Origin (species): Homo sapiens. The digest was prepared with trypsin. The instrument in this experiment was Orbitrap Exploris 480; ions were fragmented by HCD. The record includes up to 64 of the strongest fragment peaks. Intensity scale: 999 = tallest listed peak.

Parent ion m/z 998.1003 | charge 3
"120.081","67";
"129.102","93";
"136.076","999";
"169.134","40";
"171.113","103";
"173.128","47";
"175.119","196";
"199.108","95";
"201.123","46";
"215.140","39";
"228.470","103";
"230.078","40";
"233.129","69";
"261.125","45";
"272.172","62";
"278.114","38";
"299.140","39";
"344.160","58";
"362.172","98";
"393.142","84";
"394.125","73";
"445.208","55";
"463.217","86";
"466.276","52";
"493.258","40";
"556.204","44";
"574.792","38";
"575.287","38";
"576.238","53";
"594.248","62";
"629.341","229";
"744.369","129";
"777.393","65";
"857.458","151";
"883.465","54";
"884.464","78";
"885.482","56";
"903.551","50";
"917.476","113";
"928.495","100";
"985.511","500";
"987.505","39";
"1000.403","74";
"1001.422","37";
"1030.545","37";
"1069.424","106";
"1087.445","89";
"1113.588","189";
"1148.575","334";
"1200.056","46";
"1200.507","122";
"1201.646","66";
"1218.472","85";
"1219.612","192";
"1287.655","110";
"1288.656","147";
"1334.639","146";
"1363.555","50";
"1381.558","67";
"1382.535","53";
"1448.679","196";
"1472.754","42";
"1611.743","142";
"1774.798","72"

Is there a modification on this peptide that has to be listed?
No, none.

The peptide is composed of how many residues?
Its length is 25 residues.

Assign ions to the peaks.
175.119: y1 +R
466.276: y3 +YK
629.341: y4 +Y
744.369: y5 +D
857.458: y6 +L
928.495: y7 +A
985.511: y8 +G
493.258: y8++
1148.575: y9 +Y
574.792: y9++
1219.612: y10 +A
1334.639: y11 +D
1448.679: y12 +N
1611.743: y13 +Y
1774.798: y14 +Y
199.108: b2 +TP
362.172: b3 +Y
463.217: b4 +T
1000.403: b9
1087.445: b10 +S
1218.472: b11 +M
1381.558: b12 +Y
344.160: b3-H2O
445.208: b4-H2O
1069.424: b10-H2O
171.113: a2
230.078: internal ND
233.129: internal PY-CO
261.125: internal PY
278.114: internal YN
393.142: internal YND
556.204: internal YYND
136.076: immonium Y

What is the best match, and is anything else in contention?
TPYTMGYGESMYYNDAYGALDYYKR, probability 99%

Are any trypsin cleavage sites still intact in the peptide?
Missed sites: 1, after K24.

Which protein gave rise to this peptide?
RNA-binding protein 4B (RBM4B, Q9BQ04), residues 199 to 223.